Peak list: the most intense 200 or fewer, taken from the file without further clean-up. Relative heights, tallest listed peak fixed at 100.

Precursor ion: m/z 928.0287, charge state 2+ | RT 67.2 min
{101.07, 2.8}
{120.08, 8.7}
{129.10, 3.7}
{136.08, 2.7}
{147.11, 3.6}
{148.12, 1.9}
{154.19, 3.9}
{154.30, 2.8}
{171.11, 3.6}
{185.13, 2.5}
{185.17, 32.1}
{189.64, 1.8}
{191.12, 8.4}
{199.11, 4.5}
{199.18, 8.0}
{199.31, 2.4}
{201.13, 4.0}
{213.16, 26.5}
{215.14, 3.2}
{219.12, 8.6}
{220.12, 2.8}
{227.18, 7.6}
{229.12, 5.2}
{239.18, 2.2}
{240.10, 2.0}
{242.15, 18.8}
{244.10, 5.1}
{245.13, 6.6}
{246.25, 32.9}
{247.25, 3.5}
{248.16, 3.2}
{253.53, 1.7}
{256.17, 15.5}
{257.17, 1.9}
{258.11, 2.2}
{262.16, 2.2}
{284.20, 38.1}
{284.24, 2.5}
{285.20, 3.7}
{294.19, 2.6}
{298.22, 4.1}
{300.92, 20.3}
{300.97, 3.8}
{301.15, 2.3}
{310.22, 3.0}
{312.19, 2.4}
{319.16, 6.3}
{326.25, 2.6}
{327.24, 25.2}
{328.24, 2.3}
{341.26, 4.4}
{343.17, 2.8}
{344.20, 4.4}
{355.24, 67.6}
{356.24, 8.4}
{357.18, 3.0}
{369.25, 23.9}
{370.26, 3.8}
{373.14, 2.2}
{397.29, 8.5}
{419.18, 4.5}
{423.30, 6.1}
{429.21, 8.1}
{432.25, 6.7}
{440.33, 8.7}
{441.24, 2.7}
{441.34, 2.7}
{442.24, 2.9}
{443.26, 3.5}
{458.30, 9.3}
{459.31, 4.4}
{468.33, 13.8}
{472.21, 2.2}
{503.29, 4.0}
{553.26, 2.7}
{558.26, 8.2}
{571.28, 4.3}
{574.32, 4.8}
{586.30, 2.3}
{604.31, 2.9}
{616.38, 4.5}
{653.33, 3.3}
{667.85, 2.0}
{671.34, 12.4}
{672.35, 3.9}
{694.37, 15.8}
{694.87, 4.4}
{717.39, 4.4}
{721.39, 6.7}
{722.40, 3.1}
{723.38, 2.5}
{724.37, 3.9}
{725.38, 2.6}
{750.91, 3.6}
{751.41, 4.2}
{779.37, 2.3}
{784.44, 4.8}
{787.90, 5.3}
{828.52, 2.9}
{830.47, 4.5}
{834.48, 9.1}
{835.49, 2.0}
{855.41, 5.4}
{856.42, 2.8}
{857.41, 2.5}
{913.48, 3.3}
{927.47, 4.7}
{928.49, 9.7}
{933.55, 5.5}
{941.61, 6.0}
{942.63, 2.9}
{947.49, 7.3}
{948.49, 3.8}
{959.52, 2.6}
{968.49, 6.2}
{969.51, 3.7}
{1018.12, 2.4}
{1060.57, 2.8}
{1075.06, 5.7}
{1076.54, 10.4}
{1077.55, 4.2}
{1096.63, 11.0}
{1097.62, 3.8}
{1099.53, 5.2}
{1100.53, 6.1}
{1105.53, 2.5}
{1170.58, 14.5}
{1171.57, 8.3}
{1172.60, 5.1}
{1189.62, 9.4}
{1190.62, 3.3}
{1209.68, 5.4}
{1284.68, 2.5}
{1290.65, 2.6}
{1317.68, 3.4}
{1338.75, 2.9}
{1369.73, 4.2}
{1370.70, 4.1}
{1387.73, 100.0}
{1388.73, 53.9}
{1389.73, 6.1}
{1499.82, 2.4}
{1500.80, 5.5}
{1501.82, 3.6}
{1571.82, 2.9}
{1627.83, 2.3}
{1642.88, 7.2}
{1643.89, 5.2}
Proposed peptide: IVAALPTLEYILEQN(-nh3)GK
How sure: 0.30
Competing matches: IVAALPTIEYILEQN(-nh3)GK - 0.30; IVAALPTLEYILEQ(-nh3)NGK - 0.15
Fragment assignments (best match): y1 at 147.11, y3 at 301.15, y4 at 429.21, y5 at 558.26, y6 at 671.34, y7 at 784.44, y8 at 947.49, y9 at 1076.54, y10 at 1189.62, y12 at 1387.73, y12(2+) at 694.37, y13 at 1500.80, y13(2+) at 750.91, y15 at 1642.88, b2 at 213.16, b3 at 284.20, b4 at 355.24, b5 at 468.33, y1-H2O at 129.10, y6-H2O at 653.33, y10-NH3 at 1172.60, y12-NH3 at 1370.70, a2 at 185.17, a4 at 327.24, a5 at 440.33, int VA at 171.11, int AL at 185.13, int PT at 199.11, int IL-CO at 199.18, int TL at 215.14, int IL at 227.18, int EQ-H2O at 240.10, int VAA at 242.15, int AAL at 256.17, int EQ at 258.11, int LPT-H2O at 294.19, int LPT at 312.19, int PTLE at 441.24, int PTLEYI at 717.39, imm(Q) at 101.07, imm(Y) at 136.08, int AAL+i at 257.17, b3+i at 285.20, a4+i at 328.24, b4+i at 356.24, y6+i at 672.35, y12(2+)+i at 694.87, y13(2+)+i at 751.41, y8+i at 948.49, y9+i at 1077.55, y10+i at 1190.62, y12+i at 1388.73, y12+2i at 1389.73, y15+i at 1643.89

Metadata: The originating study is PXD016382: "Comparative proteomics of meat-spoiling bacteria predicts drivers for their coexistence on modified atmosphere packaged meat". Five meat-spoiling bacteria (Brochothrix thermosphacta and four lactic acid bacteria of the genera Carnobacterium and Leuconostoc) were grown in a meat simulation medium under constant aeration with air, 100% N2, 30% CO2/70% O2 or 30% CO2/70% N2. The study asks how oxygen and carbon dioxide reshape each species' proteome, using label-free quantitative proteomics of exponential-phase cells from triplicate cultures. Conditions of this sample: material: bacterial cells; medium: meat simulation medium; time: exponential growth phase. The peptides come from proteins digested with trypsin. Spectra from Q Exactive HF-X, fragmentation method HCD.